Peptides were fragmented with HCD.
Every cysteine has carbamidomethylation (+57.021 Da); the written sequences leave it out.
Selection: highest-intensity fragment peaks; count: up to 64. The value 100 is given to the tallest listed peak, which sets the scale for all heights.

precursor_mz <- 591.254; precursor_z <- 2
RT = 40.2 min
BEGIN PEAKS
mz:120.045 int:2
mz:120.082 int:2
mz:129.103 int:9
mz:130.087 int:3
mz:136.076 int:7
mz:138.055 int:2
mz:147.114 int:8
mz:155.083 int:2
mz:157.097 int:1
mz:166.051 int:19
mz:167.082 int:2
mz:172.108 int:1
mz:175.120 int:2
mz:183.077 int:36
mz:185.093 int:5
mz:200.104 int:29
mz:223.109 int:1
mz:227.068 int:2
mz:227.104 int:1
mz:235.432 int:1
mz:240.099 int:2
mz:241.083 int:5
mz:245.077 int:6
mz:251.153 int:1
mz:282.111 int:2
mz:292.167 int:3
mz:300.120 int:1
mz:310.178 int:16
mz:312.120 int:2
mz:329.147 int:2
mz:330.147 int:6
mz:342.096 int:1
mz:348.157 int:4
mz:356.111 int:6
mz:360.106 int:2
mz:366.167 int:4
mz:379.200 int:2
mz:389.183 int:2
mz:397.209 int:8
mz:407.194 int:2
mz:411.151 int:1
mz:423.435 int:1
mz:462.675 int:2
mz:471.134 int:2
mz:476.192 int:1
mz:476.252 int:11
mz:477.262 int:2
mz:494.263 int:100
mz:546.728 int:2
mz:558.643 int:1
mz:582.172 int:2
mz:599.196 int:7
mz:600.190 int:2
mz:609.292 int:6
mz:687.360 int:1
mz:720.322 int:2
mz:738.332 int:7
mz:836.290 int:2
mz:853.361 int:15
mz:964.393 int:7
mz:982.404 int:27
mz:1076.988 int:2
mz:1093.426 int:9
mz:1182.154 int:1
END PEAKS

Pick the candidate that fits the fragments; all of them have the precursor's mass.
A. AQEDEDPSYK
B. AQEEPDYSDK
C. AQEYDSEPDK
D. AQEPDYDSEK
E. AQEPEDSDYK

Answer: A
Matching b and y ions: 10 for A, 5 for B, 5 for C, 5 for D and 6 for E.

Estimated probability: 0.99
Peaks accounted for:
129.103  y1-H2O+
130.087  y1-NH3+
136.076  Imm-Y
147.114  y1+
157.097  internal-PS-CO
167.082  internal-PS-H2O
172.108  a2+
183.077  b2-NH3+
185.093  internal-PS
200.104  b2+
227.068  internal-ED-H2O
245.077  internal-ED
282.111  internal-DPS-H2O
292.167  y2-H2O+
300.120  internal-DPS
310.178  y2+
312.120  b3-NH3+
329.147  b3+
330.147  internal-PSY-H2O
342.096  internal-DED-H2O
348.157  internal-PSY
360.106  internal-DED
379.200  y3-H2O+
397.209  y3+
476.252  y4-H2O+
494.263  y4+
546.728  y9-H2O++
609.292  y5+
720.322  y6-H2O+
738.332  y6+
853.361  y7+
964.393  y8-H2O+
982.404  y8+